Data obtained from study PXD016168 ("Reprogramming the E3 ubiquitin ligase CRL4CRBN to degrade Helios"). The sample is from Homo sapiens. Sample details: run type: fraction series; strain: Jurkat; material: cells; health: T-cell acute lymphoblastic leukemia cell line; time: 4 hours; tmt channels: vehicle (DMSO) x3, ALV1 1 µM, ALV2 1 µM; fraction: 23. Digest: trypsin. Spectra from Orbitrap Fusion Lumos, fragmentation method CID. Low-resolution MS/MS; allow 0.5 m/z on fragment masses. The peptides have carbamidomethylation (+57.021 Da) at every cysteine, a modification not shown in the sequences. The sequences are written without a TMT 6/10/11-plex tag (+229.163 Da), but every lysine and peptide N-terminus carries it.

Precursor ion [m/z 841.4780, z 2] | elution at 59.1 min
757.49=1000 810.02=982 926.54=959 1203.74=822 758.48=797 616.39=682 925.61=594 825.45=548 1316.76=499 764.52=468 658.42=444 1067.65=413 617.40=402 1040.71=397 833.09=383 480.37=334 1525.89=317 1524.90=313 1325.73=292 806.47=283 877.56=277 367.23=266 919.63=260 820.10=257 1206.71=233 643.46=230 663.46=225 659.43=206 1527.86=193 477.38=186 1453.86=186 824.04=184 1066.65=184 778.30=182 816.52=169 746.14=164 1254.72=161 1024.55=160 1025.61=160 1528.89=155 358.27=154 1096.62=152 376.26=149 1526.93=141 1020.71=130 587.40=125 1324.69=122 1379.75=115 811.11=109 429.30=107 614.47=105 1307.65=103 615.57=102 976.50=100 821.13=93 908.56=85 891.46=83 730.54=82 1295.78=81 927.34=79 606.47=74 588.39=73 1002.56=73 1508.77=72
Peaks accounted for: 616.39 is y(5); 925.61 is y(8); 1024.55 is y(9); 1324.69 is y(13); 358.27 is b(1); 429.30 is b(2); 587.40 is b(4); 658.42 is b(5); 757.49 is b(6); 1066.65 is b(9); 908.56 is y(8)-17; 1307.65 is y(13)-17; 659.43 is b(5) 13C
Likeliest peptide: QAGTAVPPDVQTLR 90%
PTMs: only the fixed ones
Formula: C70[13C]4H125N20[15N]O23
Share of listed intensity explained: 23%
Source protein: Coiled-coil domain-containing protein 22 (CCDC22, O60826)